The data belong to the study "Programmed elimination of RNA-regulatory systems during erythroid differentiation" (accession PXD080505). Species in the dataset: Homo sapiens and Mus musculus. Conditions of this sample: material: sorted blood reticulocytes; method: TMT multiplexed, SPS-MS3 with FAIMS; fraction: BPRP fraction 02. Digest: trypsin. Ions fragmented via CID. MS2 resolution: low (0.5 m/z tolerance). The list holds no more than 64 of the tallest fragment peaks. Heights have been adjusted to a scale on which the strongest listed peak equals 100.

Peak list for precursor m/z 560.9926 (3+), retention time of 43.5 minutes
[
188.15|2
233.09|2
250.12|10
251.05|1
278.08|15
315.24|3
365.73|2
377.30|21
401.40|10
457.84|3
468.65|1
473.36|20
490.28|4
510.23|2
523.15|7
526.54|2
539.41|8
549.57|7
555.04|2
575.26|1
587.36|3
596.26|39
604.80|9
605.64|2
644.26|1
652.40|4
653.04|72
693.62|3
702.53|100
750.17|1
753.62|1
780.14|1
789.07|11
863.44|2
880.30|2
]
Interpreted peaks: 473.36 -> y2 +PK[TMT6plex], 315.24 -> y3^2 +R, 365.73 -> y4^2 +T, 401.40 -> y5^2 +A, 457.84 -> y6^2 +L, 539.41 -> y7^2 +Y, 596.26 -> y8^2 +N, 653.04 -> y9^2 +L, 702.53 -> y10^2 +V, 523.15 -> y11^3 +Y, 278.08 -> b2 +NY, 377.30 -> b3 +V, 490.28 -> b4 +L, 604.80 -> b10^2, 693.62 -> y10-H2O^2, 250.12 -> a2, 555.04 -> precursor-H2O^3
Potential peptides:
- NYVLNYLATRPK[TMT6plex]	secure
PTMs: a TMT 6/10/11-plex tag on K12
Theoretical neutral mass: 1679.9562 Da
Precursor mass error: -0.1 ppm
Share of listed intensity explained: 88%
Backbone bonds with an ion: 10 of 11
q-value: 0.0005
Measured neutral mass: 1679.956 Da